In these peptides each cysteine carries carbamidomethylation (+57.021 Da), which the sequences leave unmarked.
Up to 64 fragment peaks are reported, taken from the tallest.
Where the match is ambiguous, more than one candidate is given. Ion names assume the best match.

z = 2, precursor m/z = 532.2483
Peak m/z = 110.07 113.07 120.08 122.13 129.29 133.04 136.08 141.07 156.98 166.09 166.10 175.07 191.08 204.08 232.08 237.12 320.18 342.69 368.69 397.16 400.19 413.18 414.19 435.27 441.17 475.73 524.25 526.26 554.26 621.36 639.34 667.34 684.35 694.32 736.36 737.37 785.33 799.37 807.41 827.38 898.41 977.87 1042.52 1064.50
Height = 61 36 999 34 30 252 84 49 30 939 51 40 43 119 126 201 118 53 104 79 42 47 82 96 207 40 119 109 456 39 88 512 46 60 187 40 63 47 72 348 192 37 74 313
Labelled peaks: 110.07 immonium H; 120.08 immonium F; 133.04 immonium C(cam); 166.09 y1; 175.07 a2; 204.08 int(CA-CO); 232.08 int(CA); 237.12 y2; 397.16 y3; 414.19 b7++; 441.17 b4; 526.26 a5; 554.26 b5; 639.34 a6; 667.34 b6; 799.37 a7; 827.38 b7; 898.41 b8
Top hit: DSTHLICAF - 98%
Modified residues: only the fixed ones; Theoretical neutral mass: 1062.4804 Da; Mass error: +1.5 ppm; Matched intensity: 72%; Bond coverage: 5 of 8; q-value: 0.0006; Source protein: DNA repair protein XRCC1 (XRCC1, P18887); Location: 356-364; Species: Homo sapiens; Specificity: one end was not made by the enzyme; Order taken from the database: D1-H4

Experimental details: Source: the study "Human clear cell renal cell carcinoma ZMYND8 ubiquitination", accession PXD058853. This one is from Homo sapiens. The proteins had been digested by trypsin. MS used: LTQ Orbitrap Elite. Processing: isotope clusters collapsed and converted to charge 1; other peaks left as measured.